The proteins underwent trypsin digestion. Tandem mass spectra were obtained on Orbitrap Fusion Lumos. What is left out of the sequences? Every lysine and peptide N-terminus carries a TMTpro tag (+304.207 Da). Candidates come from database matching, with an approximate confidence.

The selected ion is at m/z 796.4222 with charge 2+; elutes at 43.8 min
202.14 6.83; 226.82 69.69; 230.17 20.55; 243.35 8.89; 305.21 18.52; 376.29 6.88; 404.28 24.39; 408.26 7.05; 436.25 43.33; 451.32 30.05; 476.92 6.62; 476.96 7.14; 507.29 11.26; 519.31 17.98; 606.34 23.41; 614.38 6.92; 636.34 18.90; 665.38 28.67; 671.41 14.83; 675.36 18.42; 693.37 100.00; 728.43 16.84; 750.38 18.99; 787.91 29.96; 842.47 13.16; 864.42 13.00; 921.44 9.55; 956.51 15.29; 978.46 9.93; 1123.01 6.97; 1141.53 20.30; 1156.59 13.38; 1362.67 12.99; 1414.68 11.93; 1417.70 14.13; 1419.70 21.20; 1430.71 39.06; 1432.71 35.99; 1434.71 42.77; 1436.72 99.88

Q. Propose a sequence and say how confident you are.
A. MAENNGGYK (firm)

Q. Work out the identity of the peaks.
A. 451.32 [y1]; 614.38 [y2]; 671.41 [y3]; 728.43 [y4]; 842.47 [y5]; 956.51 [y6]; 1156.59 [y8]; 436.25 [b1]; 507.29 [b2]; 636.34 [b3]; 750.38 [b4]; 864.42 [b5]; 921.44 [b6]; 978.46 [b7]; 1141.53 [b8]; 408.26 [a1]; 787.91 [precursor-NH3++]; 305.21 [cleaved tag]

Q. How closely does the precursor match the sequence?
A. Theoretical m/z = 796.4233, thus error = -1.4 ppm.

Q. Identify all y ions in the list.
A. y1, y2, y3, y4, y5, y6 and y8.

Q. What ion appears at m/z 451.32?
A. m/z 451.32 is assigned as y1, that is, the last residue (K), charge 1+.